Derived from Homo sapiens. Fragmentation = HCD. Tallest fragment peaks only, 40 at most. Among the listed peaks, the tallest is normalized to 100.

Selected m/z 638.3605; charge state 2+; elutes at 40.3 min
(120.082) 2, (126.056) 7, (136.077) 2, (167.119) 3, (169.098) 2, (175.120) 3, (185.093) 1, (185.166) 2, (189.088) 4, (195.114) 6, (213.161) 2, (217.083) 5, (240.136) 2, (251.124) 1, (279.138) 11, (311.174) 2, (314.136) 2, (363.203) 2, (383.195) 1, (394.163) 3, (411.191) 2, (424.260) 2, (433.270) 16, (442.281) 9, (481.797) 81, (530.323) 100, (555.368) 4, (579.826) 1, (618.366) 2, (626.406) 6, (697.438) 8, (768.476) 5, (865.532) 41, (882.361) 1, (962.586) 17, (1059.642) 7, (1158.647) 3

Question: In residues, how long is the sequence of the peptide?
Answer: Number of residues: 13.

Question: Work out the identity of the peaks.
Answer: y1 +R (175.120), y4 +PLG (442.281), y5 +L (555.368), y6 +A (626.406), y7 +A (697.438), y8 +A (768.476), y9 +P (865.532), y9 2+ (433.270), y10 +P (962.586), y10 2+ (481.797), y11 +P (1059.642), y11 2+ (530.323), b2 +SE (217.083), b3 +P (314.136), b4 +P (411.191), a2 (189.088), a4 (383.195), int. PP-CO (167.119), int. PA (169.098), int. PP (195.114), int. PAA (240.136), int. PAAA (311.174), int. PPPA (363.203), int. PAAAL (424.260)

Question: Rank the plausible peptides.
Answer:
- SEPPPAAALPLGR (prob. 99%)

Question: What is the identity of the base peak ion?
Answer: The peak at m/z 530.323 is y11 2+: the last 11 residues (PPPAAALPLGR), charge 2+.

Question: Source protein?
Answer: Innate immunity activator protein (INAVA, Q3KP66), residues 246 to 258.

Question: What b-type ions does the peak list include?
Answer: b2, b3 and b4.